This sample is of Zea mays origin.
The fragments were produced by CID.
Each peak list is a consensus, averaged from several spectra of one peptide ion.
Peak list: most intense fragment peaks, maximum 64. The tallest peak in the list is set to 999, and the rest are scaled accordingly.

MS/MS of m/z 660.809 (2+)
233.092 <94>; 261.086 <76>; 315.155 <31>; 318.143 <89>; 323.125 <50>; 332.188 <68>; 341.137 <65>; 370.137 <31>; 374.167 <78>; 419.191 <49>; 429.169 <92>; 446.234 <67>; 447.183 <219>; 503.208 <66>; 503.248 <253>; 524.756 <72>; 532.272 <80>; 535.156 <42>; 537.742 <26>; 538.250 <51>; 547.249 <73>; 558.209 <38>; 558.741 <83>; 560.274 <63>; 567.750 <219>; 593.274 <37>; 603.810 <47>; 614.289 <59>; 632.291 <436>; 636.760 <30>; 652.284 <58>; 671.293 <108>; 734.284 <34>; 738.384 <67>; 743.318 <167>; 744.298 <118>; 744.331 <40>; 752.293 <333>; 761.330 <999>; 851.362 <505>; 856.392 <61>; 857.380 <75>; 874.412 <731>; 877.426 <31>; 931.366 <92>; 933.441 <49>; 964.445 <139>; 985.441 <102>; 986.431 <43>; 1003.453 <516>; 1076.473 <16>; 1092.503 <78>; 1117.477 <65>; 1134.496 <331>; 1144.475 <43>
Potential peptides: {"SVMEIEEGNQGK": "very high"}
Mods: none; Chemical formula: C53H89N15O22S; Calculated mass: 1319.6027 Da; Bonds covered: 9 of 11; Order taken from the database: S1-V2, G11-K12
Peak labels:
* 761.330 = y(7)
* 874.412 = y(8)
* 1003.453 = y(9)
* 632.291 = y(6)
* 1134.496 = y(10)
* 503.248 = y(5)
* 567.750 = y(10)^2
* 447.183 = b(4)
* 743.318 = y(7)-18
* 744.298 = y(7)-17
* 671.293 = b(6)-18
* 985.441 = y(9)-18
* 233.092 = ME-28 internal
* 429.169 = b(4)-18
* 318.143 = b(3)
* 558.741 = y(10)-18^2
* 374.167 = MEI internal
* 261.086 = ME internal
* 332.188 = y(3)
* 446.234 = y(4)
* 503.208 = MEIE internal
* 1117.477 = b(10)
* 652.284 = parent-17^2
* 419.191 = a(4)
* 986.431 = y(9)-17
* 744.331 = y(7)-18 M+1